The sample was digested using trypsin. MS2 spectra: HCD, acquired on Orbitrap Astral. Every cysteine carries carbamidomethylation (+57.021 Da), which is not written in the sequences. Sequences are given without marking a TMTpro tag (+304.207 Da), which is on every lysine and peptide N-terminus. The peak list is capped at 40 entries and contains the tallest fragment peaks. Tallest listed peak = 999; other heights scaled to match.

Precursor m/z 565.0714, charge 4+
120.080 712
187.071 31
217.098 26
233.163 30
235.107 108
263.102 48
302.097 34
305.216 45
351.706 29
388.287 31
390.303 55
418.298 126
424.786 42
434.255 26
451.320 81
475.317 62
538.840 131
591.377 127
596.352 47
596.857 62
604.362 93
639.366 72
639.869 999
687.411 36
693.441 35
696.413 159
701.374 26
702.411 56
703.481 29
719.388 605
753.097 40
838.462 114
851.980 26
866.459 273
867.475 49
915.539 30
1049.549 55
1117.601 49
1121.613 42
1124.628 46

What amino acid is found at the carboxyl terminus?
Lysine (K)

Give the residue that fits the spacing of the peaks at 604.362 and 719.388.
Delta = 115.026; match: aspartate (D) (residue mass 115.027).

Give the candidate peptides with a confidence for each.
IGEDFISDLDQLRK
Assignment confidence: secure

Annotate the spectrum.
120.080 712 immonium F
187.071 31 GE internal
217.098 26 unknown
233.163 30 unknown
235.107 108 DF-CO internal
263.102 48 DF internal
302.097 34 GED internal
305.216 45 whole tag
351.706 29 unknown
388.287 31 unknown
390.303 55 a1
418.298 126 b1
424.786 42 y4(2+)
434.255 26 unknown
451.320 81 y1
475.317 62 b2
538.840 131 y6(2+)
591.377 127 unknown
596.352 47 y7(2+)
596.857 62 y7(2+) 13C
604.362 93 b3
639.366 72 unknown
639.869 999 y8(2+)
687.411 36 y9-H2O(2+)
693.441 35 unknown
696.413 159 y9(2+)
701.374 26 b4-H2O
702.411 56 unknown
703.481 29 y3-NH3
719.388 605 b4
753.097 40 prec(3+)
838.462 114 a5
851.980 26 unknown
866.459 273 b5
867.475 49 unknown
915.539 30 unknown
1049.549 55 unknown
1117.601 49 unknown
1121.613 42 unknown
1124.628 46 unknown

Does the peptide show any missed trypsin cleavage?
Missed cleavages: 1; C-terminal to R13.

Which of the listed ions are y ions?
y1, y4, y6, y7, y8 and y9.

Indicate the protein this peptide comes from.
Glycogen phosphorylase, muscle form (PYGM, P11217), residues 508 to 521.

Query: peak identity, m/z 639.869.
m/z 639.869 corresponds to y8(2+), i.e. the last 8 residues (SDLDQLRK), charge 2+.